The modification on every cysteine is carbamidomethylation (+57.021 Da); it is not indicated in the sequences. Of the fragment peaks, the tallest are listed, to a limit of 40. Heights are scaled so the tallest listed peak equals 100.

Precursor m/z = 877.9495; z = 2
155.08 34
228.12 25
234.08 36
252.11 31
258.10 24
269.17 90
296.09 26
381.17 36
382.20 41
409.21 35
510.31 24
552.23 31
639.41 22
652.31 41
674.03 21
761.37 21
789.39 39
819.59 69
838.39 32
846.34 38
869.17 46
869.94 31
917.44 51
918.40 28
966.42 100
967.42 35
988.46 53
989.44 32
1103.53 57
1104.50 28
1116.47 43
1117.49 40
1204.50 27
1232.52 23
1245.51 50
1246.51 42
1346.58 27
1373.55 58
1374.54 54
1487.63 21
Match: S(+79.97)QELLQSK(+8.01)NEELLK(+8.01)
Estimated probability: 95%
PTMs: phosphorylation on S1, a heavy SILAC label on K8 and a heavy SILAC label on K14
Error: +0.6 ppm
Cleavages seen: 6 of 13
Protein match: Coiled-coil domain-containing protein 14 (CCDC14, Q49A88)
Observed mass: 1753.884 Da
Order taken from the database: S1-Q2, E3-N9
Identified fragments:
155.08 34 y1
228.12 25 none
234.08 36 none
252.11 31 none
258.10 24 none
269.17 90 none
296.09 26 b2
381.17 36 y3
382.20 41 none
409.21 35 none
510.31 24 y4
552.23 31 none
639.41 22 y5
652.31 41 none
674.03 21 none
761.37 21 b6-18
789.39 39 none
819.59 69 none
838.39 32 none
846.34 38 none
869.17 46 precursor-18^2
869.94 31 none
917.44 51 none
918.40 28 none
966.42 100 none
967.42 35 none
988.46 53 none
989.44 32 none
1103.53 57 none
1104.50 28 none
1116.47 43 b9
1117.49 40 none
1204.50 27 none
1232.52 23 none
1245.51 50 b10
1246.51 42 b10 13C
1346.58 27 a11
1373.55 58 none
1374.54 54 none
1487.63 21 b12

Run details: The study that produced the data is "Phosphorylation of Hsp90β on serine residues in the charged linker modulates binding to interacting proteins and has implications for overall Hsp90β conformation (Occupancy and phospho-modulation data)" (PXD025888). The sample was taken from Homo sapiens. The measurements were made on Orbitrap Fusion. Fragment masses are of low resolution, good to about 0.5 m/z.